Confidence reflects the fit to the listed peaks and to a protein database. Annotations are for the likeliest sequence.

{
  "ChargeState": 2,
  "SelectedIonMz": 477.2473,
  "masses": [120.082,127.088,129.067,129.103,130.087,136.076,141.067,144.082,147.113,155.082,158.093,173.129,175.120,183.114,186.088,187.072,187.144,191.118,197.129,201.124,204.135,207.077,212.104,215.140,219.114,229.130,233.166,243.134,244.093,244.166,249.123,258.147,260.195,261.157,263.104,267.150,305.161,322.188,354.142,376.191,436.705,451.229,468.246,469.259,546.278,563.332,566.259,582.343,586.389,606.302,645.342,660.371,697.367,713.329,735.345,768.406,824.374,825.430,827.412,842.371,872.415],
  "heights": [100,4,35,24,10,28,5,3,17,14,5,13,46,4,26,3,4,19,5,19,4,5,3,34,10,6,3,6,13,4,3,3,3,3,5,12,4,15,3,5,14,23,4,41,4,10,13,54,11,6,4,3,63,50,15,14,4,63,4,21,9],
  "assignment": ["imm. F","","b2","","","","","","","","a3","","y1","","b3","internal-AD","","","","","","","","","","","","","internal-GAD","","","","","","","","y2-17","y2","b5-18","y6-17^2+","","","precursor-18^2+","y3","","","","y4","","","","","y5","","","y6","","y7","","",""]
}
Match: GAGADIFFR
Confidence: 99%
PTMs: none
Molecular formula: C44H64N12O12
Theoretical neutral mass: 952.4767 Da
Precursor mass error: +3.5 ppm
Bond coverage: 7 of 8
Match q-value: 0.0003
Precursor neutral mass: 952.480 Da

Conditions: The material is from Arabidopsis thaliana. Proteolytic enzyme: trypsin. Spectra from Q Exactive.